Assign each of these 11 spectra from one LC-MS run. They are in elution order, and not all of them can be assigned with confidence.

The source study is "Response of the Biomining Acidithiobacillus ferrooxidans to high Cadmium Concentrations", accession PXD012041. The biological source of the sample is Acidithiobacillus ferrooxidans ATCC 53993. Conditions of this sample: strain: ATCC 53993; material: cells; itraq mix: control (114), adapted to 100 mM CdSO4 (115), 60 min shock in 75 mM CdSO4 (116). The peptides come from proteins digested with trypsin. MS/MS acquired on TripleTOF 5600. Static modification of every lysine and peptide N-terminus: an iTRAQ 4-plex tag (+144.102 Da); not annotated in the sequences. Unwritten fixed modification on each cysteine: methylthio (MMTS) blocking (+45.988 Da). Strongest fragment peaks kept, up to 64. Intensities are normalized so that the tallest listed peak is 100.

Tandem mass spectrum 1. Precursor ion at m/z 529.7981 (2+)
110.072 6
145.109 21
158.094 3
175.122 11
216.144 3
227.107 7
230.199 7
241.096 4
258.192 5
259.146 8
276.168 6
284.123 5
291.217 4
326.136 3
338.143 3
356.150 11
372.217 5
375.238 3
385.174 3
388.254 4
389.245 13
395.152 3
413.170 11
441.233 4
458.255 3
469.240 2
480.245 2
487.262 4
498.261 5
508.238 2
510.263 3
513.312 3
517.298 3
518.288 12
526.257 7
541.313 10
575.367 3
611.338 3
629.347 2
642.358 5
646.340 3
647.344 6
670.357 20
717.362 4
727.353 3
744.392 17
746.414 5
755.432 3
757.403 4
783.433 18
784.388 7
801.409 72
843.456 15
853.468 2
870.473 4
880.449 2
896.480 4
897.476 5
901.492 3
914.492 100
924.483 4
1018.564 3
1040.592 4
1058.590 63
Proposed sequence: LGPEEITR [0.99]
What each peak is: intact tag (145.109) | y1-NH3 (158.094) | y1 (175.122) | a1 (230.199) | b1 (258.192) | y2 (276.168) | internal-GPE (284.123) | y3-NH3 (372.217) | y3 (389.245) | internal-GPEE (413.170) | y4 (518.288) | b4 (541.313) | a5 (642.358) | y5 (647.344) | b5 (670.357) | y6-NH3 (727.353) | y6 (744.392) | b6 (783.433) | y7-NH3 (784.388) | y7 (801.409)

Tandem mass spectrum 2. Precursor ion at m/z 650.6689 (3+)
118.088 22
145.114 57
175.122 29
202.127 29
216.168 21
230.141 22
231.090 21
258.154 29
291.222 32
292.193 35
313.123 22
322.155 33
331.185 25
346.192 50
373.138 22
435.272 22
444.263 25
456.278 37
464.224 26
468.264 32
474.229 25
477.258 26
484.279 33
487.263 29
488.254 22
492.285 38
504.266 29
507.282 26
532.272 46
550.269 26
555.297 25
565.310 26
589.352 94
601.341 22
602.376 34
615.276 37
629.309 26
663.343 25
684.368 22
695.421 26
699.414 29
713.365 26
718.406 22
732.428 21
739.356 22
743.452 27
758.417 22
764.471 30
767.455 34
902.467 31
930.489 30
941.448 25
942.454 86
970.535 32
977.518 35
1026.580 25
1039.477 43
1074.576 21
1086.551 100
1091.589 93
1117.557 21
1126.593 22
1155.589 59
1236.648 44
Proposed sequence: GSGWYQTDFKGGSK [0.90]
What each peak is: b1 (202.127) | y3 (435.272) | y6(2+) (456.278) | y4 (492.285) | a4 (504.266) | b4 (532.272) | y7 (1026.580) | b8 (1039.477)

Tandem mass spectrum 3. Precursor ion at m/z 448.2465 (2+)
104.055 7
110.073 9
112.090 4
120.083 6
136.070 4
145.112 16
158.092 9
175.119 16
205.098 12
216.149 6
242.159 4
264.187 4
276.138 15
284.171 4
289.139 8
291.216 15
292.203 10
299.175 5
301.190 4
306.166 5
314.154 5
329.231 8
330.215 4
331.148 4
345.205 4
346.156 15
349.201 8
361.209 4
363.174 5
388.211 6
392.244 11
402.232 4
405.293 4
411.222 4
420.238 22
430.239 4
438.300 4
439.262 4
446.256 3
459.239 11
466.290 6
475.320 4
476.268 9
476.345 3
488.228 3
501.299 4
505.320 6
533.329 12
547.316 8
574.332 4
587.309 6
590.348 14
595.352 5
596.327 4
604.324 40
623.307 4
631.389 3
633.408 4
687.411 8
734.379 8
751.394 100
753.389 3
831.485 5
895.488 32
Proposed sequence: FGALGMR [0.99]
What each peak is: immonium M (104.055) | immonium F (120.083) | y1-NH3 (158.092) | y1 (175.119) | a1 (264.187) | y3-NH3 (346.156) | b2 (349.201) | y3 (363.174) | a3 (392.244) | b3-H2O (402.232) | b3 (420.238) | y4-NH3 (459.239) | y4 (476.268) | b4 (533.329) | b5 (590.348) | y6 (604.324)

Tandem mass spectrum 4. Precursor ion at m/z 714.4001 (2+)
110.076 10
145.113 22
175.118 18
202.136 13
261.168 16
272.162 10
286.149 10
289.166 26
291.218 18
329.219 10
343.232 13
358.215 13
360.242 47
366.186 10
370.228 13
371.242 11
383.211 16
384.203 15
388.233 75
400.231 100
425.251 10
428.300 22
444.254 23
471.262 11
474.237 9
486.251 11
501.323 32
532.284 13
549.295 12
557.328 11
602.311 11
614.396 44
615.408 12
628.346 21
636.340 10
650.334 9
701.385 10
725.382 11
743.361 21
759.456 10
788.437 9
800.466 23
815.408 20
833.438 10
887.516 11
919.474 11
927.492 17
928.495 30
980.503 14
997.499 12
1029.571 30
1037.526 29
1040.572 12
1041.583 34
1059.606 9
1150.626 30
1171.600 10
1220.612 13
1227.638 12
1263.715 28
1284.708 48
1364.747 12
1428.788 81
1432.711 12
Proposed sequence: GSVLLADLDPQR [0.99]
What each peak is: y1 (175.118) | a2 (261.168) | y2-NH3 (286.149) | b2 (289.166) | a3 (360.242) | b3 (388.233) | y3 (400.231) | b4 (501.323) | b5 (614.396) | y5 (628.346) | y6 (743.361) | b7 (800.466) | y8 (927.492) | y9 (1040.572)

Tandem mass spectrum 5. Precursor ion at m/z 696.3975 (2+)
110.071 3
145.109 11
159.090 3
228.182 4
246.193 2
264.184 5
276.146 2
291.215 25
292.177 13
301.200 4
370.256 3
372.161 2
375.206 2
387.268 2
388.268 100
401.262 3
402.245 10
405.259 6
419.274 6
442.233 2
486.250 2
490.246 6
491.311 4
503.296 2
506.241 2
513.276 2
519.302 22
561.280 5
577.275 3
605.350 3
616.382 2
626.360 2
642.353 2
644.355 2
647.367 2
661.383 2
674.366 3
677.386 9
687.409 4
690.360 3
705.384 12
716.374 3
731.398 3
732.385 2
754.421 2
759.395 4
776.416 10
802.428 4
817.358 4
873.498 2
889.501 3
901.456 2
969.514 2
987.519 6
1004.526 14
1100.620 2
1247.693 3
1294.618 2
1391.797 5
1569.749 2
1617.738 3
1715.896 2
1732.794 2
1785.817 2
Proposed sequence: FLNWAIDPK [0.65]; alternatively FLNWALDPK [0.30]
These differ only by I and L, which have the same mass.
What each peak is for the leading candidate: intact tag (145.109) | immonium W (159.090) | a1 (264.184) | y1 (291.215) | b1 (292.177) | y2-H2O (370.256) | y2 (388.268) | b2 (405.259) | a3 (491.311) | y3 (503.296) | b3 (519.302) | y4 (616.382) | a4 (677.386) | y5 (687.409) | b4 (705.384) | b5-NH3 (759.395) | b5 (776.416) | y6 (873.498) | b6 (889.501) | y7-H2O (969.514) | y7 (987.519) | b7 (1004.526) | y8 (1100.620) | p (1391.797)

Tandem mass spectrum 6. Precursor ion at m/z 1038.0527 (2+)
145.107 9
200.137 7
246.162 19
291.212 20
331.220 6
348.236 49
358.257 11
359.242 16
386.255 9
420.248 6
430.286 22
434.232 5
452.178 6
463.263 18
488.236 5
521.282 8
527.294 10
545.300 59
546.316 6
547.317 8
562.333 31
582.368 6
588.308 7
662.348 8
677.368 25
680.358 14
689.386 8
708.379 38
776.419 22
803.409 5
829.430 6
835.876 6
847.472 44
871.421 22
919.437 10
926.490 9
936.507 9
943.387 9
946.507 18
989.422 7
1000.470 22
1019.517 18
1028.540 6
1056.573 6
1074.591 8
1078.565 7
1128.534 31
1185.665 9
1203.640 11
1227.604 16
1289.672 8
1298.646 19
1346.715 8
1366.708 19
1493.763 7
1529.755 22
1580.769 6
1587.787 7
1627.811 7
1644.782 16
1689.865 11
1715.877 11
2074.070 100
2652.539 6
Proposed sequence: AGIPVFGPNAAGAMLEGSK [0.90]
What each peak is: y1 (291.212) | a3 (358.257) | b3 (386.255) | b5 (582.368) | y8 (936.507) | y10 (1078.565) | y12 (1289.672) | y14 (1493.763) | y16 (1689.865)

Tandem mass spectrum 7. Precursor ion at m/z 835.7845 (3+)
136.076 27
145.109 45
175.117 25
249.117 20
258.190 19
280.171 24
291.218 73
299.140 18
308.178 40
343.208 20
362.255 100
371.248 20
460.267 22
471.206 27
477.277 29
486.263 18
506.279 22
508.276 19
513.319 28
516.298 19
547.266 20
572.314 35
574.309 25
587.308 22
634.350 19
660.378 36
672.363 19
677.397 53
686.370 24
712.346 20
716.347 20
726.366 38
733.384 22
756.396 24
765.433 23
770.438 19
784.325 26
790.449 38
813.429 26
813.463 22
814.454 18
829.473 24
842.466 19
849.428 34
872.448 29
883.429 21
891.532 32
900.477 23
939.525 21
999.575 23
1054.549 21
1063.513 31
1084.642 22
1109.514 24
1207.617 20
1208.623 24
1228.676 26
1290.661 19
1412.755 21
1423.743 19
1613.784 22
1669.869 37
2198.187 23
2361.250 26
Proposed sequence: YVVDVSREDLMYTISIDAK [0.90]
What each peak is: immonium Y (136.076) | y1 (291.218) | b1 (308.178) | y2 (362.255) | y3 (477.277) | y5-NH3 (660.378) | y5 (677.397) | b11(2+) (726.366) | b13-H2O(2+) (849.428) | y7 (891.532) | b17-H2O(2+) (1063.513) | b9 (1207.617) | b9 13C (1208.623) | y18 (2198.187)

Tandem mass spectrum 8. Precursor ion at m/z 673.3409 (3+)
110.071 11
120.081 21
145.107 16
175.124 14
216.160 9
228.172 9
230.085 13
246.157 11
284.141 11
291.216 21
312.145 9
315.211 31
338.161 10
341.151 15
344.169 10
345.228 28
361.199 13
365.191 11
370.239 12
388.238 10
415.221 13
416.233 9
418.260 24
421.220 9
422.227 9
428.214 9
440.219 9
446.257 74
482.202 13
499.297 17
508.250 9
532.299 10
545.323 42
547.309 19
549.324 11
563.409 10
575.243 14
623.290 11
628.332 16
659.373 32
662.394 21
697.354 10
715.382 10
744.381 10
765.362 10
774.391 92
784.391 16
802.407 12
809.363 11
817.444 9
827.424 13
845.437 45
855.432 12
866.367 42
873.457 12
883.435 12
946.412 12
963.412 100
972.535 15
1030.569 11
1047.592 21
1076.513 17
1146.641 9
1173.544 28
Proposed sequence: VAMVNDAPLPGGECLWR [0.99]
What each peak is: y4(2+) (312.145) | b2 (315.211) | y2-NH3 (344.169) | y2 (361.199) | a3 (418.260) | b3 (446.257) | b4 (545.323) | y4 (623.290) | b5 (659.373) | b6 (774.391) | b7-H2O (827.424) | b7 (845.437) | y7 (866.367) | y8 (963.412) | y9 (1076.513) | y10 (1173.544)

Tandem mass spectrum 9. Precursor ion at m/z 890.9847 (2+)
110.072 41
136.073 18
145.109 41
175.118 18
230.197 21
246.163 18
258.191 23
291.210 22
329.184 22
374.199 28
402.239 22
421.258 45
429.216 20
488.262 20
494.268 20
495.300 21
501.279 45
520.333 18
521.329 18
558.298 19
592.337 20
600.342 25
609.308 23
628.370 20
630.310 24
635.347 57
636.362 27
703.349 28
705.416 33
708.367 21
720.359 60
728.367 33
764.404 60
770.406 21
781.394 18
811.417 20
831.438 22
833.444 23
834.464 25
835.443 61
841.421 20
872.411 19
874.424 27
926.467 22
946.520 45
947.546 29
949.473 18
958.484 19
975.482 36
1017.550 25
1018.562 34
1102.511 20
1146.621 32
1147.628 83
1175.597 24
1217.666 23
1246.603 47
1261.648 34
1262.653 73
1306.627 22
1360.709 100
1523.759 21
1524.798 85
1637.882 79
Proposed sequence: LYVDEAILPEFTAR [0.99]
What each peak is: immonium Y (136.073) | intact tag (145.109) | y1 (175.118) | a1 (230.197) | b1 (258.191) | b2 (421.258) | y4 (494.268) | b3 (520.333) | b4 (635.347) | y6-NH3 (703.349) | y6 (720.359) | b5 (764.404) | y7 (833.444) | b6 (835.443) | y8 (946.520) | y10 (1146.621) | y11 (1261.648) | y12 (1360.709) | y13 (1523.759)

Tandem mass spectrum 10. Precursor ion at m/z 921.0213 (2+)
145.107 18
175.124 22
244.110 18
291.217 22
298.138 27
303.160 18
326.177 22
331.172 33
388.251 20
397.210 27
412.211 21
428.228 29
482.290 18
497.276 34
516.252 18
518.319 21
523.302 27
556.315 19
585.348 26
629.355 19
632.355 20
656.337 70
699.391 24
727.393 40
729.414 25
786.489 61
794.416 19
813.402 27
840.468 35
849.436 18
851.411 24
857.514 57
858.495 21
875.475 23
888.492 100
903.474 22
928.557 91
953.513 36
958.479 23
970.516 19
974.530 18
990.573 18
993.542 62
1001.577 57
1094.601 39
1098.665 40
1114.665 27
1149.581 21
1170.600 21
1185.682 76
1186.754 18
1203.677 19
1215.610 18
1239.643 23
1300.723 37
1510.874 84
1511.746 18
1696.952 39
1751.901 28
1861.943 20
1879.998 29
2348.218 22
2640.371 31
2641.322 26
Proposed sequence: GEPLDALLPEAFAVVR [0.90]
What each peak is: internal-PEA (298.138) | b2 (331.172) | internal-PLDA (397.210) | b3 (428.228) | b4-H2O (523.302) | b5 (656.337) | b7 (840.468) | y8 (888.492) | y9 (1001.577) | y10 (1114.665) | y11 (1185.682) | y12 (1300.723) | y14 (1510.874)

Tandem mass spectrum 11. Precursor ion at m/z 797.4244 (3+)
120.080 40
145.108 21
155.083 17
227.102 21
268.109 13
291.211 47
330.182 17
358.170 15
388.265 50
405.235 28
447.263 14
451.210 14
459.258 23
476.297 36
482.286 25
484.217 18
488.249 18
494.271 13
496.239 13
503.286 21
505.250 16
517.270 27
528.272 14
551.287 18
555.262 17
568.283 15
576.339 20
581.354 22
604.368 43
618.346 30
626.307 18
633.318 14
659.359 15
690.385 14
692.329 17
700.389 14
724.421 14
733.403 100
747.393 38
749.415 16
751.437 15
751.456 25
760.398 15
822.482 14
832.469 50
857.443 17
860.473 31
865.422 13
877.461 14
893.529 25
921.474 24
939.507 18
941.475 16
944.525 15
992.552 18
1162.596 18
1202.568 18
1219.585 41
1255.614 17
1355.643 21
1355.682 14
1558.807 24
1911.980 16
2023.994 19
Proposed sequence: LFAQEVPEIGNGMIEIMGAAR [0.90]
What each peak is: immonium F (120.080) | intact tag (145.108) | b3 (476.297) | y5 (505.250) | b4 (604.368) | y6 (618.346) | b5 (733.403) | y7 (747.393) | b6 (832.469) | y8 (860.473) | y12-NH3 (1202.568) | y12 (1219.585)